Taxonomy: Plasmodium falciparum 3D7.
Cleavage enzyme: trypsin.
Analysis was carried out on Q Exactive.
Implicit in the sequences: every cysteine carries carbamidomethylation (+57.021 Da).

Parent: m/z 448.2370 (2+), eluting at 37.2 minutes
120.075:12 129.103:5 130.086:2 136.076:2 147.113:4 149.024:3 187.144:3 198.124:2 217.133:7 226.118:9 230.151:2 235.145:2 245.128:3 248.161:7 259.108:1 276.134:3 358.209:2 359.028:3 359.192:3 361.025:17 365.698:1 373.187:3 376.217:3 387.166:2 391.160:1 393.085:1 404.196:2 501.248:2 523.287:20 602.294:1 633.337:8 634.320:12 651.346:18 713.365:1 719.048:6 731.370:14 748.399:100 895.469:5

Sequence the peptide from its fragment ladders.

Since the precursor at m/z 448.2370 has charge 2+, its neutral mass is 894.459 Da.

y series, read from the C-terminus, beginning at water plus a proton (19.018):
y1 147.113: +128.095 = K
y2 248.161: +101.048 = T
y3 376.217: +128.056 = Q
y4 523.287: +147.070 = F
y5 651.346: +128.059 = Q
y6 748.399: +97.053 = P
From the final y ion to the full peptide (MH+): 147.07 = F

In the b series, reading runs from the N-terminus and begins at a proton (1.007):
b2 245.128: +244.121 = tentatively F + P, or L/I + M, order unknown
b3 373.187: +128.059 = Q

Result: FPQFQTK, 894.460 Da (calculated).

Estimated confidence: 99%
Ion assignments: 748.399 -> y6; 523.287 -> y4; 651.346 -> y5; 731.370 -> y6-NH3; 634.320 -> y5-NH3; 226.118 -> int PQ; 633.337 -> y5-H2O; 217.133 -> a2; 248.161 -> y2; 129.103 -> y1-H2O; 895.469 -> parent; 147.113 -> y1; 373.187 -> b3; 376.217 -> y3; 245.128 -> b2; 359.192 -> y3-NH3; 276.134 -> int QF; 130.086 -> y1-NH3; 501.248 -> int PQFQ; 358.209 -> y3-H2O; 198.124 -> int PQ-CO; 404.196 -> int QFQ; 230.151 -> y2-H2O; 602.294 -> int PQFQT; 365.698 -> y6-H2O^2